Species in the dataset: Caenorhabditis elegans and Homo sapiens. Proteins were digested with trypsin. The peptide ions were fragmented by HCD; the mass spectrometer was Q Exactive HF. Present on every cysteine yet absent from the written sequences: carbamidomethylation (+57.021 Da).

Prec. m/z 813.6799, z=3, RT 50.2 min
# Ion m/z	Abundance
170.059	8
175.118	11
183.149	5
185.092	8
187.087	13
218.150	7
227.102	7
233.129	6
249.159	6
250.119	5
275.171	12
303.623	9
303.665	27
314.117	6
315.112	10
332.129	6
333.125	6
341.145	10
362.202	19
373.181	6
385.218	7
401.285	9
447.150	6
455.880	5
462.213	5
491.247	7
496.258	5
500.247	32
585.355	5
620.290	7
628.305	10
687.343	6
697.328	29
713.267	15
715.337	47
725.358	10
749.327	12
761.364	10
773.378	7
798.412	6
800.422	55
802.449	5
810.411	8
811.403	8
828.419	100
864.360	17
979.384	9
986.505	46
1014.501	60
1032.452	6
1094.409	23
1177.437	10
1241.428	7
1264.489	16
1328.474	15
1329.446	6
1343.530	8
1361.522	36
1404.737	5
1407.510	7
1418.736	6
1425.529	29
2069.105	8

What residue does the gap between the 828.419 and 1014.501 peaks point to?
The peaks are 186.082 apart, matching tryptophan (W) with residue mass 186.079.

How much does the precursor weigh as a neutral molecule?
That works out to 2438.018 Da: (m/z − 1.00728) × 3.

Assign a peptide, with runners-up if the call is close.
{"RVEDQSIWPSM(ox)DDDEEESGAK": "secure"}

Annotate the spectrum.
218.150 [y2], 275.171 [y3], 362.202 [y4], 491.247 [y5], 620.290 [y6], 749.327 [y7], 864.360 [y8], 979.384 [y9], 1094.409 [y10], 1241.428 [y11], 1328.474 [y12], 1425.529 [y13], 713.267 [y13^2], 385.218 [b3], 500.247 [b4], 628.305 [b5], 715.337 [b6], 828.419 [b7], 1014.501 [b8], 1361.522 [y13-CH4SO], 1407.510 [y13-H2O], 697.328 [b6-H2O], 810.411 [b7-H2O], 811.403 [b7-NH3], 687.343 [a6], 800.422 [a7], 986.505 [a8], 185.092 [internal PS], 314.117 [internal PSM(ox)-H2O], 332.129 [internal PSM(ox)], 447.150 [internal PSM(ox)D]

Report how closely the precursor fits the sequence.
The error is 0.0 ppm, given a calculated m/z of 813.6799.

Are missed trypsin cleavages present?
Missed cleavages: 1; C-terminal to R1.

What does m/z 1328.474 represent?
The peak at m/z 1328.474 belongs to y12, i.e. the last 12 residues (SMDDDEEESGAK), charge 1+.

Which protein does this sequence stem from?
Transmembrane protein 115 (TMEM115, Q12893, Homo sapiens), residues 297 to 317.